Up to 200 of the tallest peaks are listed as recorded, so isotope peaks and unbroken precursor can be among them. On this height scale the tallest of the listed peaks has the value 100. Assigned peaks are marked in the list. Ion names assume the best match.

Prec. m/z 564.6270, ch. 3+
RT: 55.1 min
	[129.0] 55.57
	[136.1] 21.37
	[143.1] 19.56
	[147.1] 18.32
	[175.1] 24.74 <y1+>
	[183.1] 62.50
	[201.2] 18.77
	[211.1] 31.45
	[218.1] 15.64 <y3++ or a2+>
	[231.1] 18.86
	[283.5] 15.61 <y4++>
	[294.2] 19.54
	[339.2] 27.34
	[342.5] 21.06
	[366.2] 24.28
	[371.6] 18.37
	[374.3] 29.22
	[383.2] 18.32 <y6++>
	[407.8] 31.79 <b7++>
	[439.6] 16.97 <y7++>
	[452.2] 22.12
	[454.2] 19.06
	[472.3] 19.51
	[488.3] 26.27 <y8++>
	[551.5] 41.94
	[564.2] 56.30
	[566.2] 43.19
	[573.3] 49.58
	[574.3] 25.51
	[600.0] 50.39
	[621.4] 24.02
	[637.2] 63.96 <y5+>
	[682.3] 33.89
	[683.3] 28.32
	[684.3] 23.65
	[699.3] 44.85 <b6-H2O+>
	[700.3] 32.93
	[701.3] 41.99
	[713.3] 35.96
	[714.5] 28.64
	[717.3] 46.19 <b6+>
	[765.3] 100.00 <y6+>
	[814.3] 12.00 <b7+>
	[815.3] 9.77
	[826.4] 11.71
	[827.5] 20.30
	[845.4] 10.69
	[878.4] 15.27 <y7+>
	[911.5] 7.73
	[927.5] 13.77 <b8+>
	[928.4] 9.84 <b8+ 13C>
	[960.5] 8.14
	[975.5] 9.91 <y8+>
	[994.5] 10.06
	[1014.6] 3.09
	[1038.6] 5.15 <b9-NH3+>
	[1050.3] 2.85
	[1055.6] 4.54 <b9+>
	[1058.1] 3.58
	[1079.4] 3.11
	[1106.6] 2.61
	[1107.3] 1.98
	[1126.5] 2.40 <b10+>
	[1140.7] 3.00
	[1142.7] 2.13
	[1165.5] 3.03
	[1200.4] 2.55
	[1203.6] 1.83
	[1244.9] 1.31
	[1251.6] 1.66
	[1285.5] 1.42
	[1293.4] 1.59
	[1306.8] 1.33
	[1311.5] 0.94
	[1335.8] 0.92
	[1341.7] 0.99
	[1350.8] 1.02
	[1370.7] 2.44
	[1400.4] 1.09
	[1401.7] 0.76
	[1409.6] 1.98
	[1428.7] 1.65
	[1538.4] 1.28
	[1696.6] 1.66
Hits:
1. NMKELTPLQAMM(+15.99)LR (medium)
2. NMKELTPLQAM(+15.99)MLR (very low)
Positional isomers that this scan does not fully resolve.
Protein's organism: Mus musculus
Measured neutral mass: 1690.859 Da

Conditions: Taxon: Mus musculus. Conditions of this sample: strain: Swiss; material: brain synaptic membrane fraction; time: postnatal day 15; extract: co-immunoprecipitation, on-bead tryptic digest. The proteins were cleaved with trypsin. How were the spectra acquired? On Orbitrap Fusion, using HCD. Fragment m/z values are accurate only to about 0.5.